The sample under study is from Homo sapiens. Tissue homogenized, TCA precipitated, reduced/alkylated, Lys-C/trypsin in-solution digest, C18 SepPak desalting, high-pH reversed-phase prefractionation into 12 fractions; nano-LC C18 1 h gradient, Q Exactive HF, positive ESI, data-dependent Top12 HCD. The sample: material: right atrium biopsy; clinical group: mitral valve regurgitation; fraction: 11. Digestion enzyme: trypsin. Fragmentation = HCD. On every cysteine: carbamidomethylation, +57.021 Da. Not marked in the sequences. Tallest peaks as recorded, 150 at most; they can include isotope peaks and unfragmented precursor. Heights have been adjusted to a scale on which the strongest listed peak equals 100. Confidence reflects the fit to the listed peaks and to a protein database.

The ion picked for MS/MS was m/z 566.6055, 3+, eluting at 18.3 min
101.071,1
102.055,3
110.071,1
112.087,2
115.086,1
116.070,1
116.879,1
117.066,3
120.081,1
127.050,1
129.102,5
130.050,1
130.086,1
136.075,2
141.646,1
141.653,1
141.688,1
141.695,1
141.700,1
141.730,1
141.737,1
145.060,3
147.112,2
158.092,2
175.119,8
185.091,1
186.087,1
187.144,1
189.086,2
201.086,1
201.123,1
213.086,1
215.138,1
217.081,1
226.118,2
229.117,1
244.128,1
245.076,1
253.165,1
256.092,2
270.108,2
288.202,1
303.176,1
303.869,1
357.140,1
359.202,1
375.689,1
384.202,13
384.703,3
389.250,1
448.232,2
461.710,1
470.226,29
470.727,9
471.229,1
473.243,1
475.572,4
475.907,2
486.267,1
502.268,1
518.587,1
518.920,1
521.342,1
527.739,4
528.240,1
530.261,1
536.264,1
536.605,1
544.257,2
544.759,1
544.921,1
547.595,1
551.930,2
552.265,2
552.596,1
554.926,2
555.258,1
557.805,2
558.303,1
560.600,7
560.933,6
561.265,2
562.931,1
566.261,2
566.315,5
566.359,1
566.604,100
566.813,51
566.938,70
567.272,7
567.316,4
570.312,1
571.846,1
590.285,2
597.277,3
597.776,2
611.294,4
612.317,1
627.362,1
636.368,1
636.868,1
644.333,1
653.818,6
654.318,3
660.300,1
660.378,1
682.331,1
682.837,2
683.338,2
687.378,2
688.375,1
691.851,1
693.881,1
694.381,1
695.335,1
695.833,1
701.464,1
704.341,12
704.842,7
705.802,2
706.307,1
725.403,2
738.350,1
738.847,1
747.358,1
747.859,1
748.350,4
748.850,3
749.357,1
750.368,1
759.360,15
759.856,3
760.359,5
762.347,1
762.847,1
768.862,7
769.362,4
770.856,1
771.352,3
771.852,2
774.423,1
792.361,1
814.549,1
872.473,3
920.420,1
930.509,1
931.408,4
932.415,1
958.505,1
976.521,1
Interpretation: GSETLRDGDRYCLR - high, 99%
Calculated monoisotopic mass: 1696.7951 Da
Matched intensity: 71%
Residues whose order the peaks leave open: T4-R6, G8-D9
Fragment matches: 175.119 = y1+ | 288.202 = y2+ | 448.232 = y3+ | 611.294 = y4+ | 384.202 = y5++ | 470.226 = y7++ | 527.739 = y8++ | 475.572 = y11+++ | 518.587 = y12+++ | 547.595 = y13+++ | 145.060 = b2+ | 644.333 = b6+ | 759.360 = b7+ | 931.408 = b9+ | 544.257 = b10++ | 705.802 = b12++ | 762.347 = b13++ | 158.092 = y1-NH3+ | 750.368 = y5-NH3+ | 375.689 = y5-NH3++ | 461.710 = y7-NH3++ | 597.277 = y9-NH3++ | 653.818 = y10-NH3++ | 704.341 = y11-NH3++ | 768.862 = y12-NH3++ | 127.050 = b2-H2O+ | 256.092 = b3-H2O+ | 357.140 = b4-H2O+ | 117.066 = a2+ | 560.600 = precursor-H2O+++ | 566.604 = precursor+++ | 187.144 = internal TL-CO | 189.086 = internal SE-CO | 215.138 = internal TL | 217.081 = internal SE | 486.267 = internal TLRD | 102.055 = imm(E) | 112.087 = imm(R-NH3) | 136.075 = imm(Y) | 384.703 = y5++ iso1 | 470.727 = y7++ iso1 | 471.229 = y7++ iso2 | 475.907 = y11+++ iso1 | 518.920 = y12+++ iso1 | 528.240 = y8++ iso1 | 544.759 = b10++ iso1 | 560.933 = precursor-H2O+++ iso1 | 561.265 = precursor-H2O+++ iso2 | 566.938 = precursor+++ iso1 | 567.272 = precursor+++ iso2 | 597.776 = y9-NH3++ iso1 | 654.318 = y10-NH3++ iso1 | 704.842 = y11-NH3++ iso1 | 706.307 = b12++ iso1 | 760.359 = b7+ iso1 | 762.847 = b13++ iso1 | 769.362 = y12-NH3++ iso1 | 932.415 = b9+ iso1
Likely co-fragmented peptide: GSVFLRNPSR, charge 2, m/z 566.81; its peaks: 244.128 = b3+ | 359.202 = y3+ | 473.243 = y4+ | 660.378 = b6+ | 774.423 = b7+ | 958.505 = b9+